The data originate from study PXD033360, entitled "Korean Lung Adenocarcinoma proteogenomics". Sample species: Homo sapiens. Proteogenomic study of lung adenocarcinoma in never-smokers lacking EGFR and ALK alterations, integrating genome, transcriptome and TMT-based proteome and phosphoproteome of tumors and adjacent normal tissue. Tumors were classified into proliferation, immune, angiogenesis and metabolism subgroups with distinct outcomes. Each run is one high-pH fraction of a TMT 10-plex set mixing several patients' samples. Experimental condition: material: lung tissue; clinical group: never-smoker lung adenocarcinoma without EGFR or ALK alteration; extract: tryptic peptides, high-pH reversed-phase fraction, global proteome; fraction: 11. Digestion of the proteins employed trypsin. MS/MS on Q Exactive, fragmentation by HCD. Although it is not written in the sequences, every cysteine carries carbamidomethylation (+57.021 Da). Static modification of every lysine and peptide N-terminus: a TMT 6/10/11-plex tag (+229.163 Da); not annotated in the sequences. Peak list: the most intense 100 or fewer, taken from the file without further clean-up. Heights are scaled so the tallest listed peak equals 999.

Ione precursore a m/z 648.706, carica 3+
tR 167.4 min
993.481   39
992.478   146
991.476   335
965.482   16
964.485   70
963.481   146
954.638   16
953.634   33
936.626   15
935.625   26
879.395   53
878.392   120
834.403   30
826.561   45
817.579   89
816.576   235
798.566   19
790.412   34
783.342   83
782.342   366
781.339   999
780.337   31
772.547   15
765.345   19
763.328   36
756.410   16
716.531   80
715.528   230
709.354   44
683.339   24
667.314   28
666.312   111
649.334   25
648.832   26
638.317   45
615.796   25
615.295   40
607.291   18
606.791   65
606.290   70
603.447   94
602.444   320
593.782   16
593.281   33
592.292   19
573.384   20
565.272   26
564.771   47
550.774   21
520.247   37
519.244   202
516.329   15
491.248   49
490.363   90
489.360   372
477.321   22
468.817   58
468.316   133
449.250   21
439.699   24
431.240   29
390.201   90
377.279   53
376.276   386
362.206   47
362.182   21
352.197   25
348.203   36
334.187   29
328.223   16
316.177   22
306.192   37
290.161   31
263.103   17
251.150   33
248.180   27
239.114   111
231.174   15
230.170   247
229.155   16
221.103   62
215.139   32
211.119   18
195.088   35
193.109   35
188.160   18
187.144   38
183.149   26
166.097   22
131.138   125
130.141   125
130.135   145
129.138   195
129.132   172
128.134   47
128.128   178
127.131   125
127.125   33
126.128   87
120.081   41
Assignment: CEFDPLHTLLLK (confident)
Modifications: only the fixed ones | Calculated monoisotopic mass: 1943.0956 Da | Explained intensity: 91% | Bonds covered: 11 of 11 | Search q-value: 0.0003 | Protein's organism: Homo sapiens | Precursor neutral mass: 1943.096 Da | Order taken from the database: none
Peaks accounted for: {"376.276": "y1+", "489.360": "y2+", "602.444": "y3+", "715.528": "y4+", "816.576": "y5+", "953.634": "y6+", "477.321": "y6++", "390.201": "b1+", "519.244": "b2+", "666.312": "b3+", "781.339": "b4+", "878.392": "b5+", "991.476": "b6+", "564.771": "b7++", "615.295": "b8++", "798.566": "y5-H2O+", "935.625": "y6-H2O+", "468.316": "y6-H2O++", "573.384": "y8-H2O++", "763.328": "b4-H2O+", "606.290": "b8-H2O++", "362.206": "a1+", "491.248": "a2+", "638.317": "a3+", "963.481": "a6+", "187.144": "internal-TL-CO", "211.119": "internal-HT-CO", "215.139": "internal-TL", "221.103": "internal-HT-H2O", "239.114": "internal-HT", "251.150": "internal-LH", "263.103": "internal-FD", "328.223": "internal-TLL", "334.187": "internal-LHT-H2O", "348.203": "internal-PLH", "352.197": "internal-LHT", "449.250": "internal-PLHT", "120.081": "imm. F", "230.170": "whole tag", "126.128": "reporter", "127.125": "reporter", "127.131": "reporter", "128.128": "reporter", "128.134": "reporter", "129.132": "reporter", "129.138": "reporter", "130.135": "reporter", "130.141": "reporter", "131.138": "reporter", "231.174": "whole tag 13C", "377.279": "y1+ 13C", "468.817": "y6-H2O++ 13C", "490.363": "y2+ 13C", "520.247": "b2+ 13C", "565.272": "b7++ 13C", "603.447": "y3+ 13C", "606.791": "b8-H2O++ 13C", "607.291": "b8-H2O++ 13C2", "615.796": "b8++ 13C", "667.314": "b3+ 13C", "716.531": "y4+ 13C", "782.342": "b4+ 13C", "783.342": "b4+ 13C2", "817.579": "y5+ 13C", "879.395": "b5+ 13C", "936.626": "y6-H2O+ 13C", "954.638": "y6+ 13C", "964.485": "a6+ 13C", "965.482": "a6+ 13C2", "992.478": "b6+ 13C", "993.481": "b6+ 13C2"}